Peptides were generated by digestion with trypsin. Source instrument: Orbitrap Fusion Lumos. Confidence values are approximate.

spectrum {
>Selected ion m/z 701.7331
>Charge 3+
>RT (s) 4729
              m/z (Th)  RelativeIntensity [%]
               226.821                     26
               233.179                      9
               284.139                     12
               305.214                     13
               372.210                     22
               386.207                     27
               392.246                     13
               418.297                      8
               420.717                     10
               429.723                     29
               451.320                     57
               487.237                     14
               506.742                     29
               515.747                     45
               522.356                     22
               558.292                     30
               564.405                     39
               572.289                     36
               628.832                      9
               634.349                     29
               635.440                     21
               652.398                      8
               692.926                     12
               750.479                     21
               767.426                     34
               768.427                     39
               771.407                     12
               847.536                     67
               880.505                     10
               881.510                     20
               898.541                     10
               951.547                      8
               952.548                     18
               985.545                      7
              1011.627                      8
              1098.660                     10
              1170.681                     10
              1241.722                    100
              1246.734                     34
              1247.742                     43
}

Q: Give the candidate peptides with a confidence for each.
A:
* [TMTpro]-GTNGHSN[Deamidated]GIIPWLK[TMTpro] [0.99]

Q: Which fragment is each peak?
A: 284.14 = internal PW | 305.21 = tag ion | 386.21 = b5++ | 420.72 = b6-H2O++ | 429.72 = b6++ | 451.32 = y1 | 487.24 = b7++ | 506.74 = b8-H2O++ | 515.75 = b8++ | 564.41 = y2 | 572.29 = b9++ | 628.83 = b10++ | 634.35 = b4 | 750.48 = y3 | 771.41 = b5 | 847.54 = y4

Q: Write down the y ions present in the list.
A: y1, y2, y3 and y4.

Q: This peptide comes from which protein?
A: Ribonucleoside-diphosphate reductase (nrdA, Q6MLM3), residues 266 to 279.

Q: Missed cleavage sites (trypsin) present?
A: No.